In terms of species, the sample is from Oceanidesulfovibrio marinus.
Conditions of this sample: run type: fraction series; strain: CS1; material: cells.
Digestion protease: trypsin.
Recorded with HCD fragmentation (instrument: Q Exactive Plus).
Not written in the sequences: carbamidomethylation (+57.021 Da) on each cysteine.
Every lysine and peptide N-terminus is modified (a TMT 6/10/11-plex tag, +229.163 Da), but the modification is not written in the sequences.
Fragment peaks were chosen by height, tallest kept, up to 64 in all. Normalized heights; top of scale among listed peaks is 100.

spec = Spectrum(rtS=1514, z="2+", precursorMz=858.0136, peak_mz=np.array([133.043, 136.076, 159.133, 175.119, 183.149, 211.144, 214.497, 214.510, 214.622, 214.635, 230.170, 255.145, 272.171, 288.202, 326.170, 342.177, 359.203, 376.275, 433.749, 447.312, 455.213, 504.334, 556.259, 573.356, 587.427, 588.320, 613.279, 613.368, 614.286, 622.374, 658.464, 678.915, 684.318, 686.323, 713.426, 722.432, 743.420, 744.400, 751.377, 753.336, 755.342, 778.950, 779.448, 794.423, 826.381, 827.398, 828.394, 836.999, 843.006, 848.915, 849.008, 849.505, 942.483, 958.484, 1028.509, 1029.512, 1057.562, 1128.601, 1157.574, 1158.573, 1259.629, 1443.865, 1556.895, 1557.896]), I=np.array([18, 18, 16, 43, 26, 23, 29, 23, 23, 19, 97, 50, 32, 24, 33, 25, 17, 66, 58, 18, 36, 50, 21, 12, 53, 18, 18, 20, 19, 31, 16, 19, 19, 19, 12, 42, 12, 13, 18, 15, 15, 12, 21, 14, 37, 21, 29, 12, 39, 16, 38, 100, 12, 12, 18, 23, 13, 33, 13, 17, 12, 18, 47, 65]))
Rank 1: KAAEIANSISPR (0.99)
PTMs: only the fixed ones
Calculated monoisotopic mass: 1714.0143 Da
Share of listed intensity explained: 38%
Bond coverage: 7 of 11
Observed mass: 1714.013 Da
Assignments:
175.119  y1
230.170  intact tag
255.145  y2-NH3
272.171  y2
342.177  y3-NH3
359.203  y3
587.427  b1
613.368  b8-H2O²⁺
622.374  b8²⁺
658.464  b2
678.915  b9²⁺
713.426  b10-H2O²⁺
722.432  b10²⁺
744.400  y7
849.008  parent-H2O²⁺
849.505  parent-NH3²⁺
1057.562  y10
1128.601  y11
1443.865  b10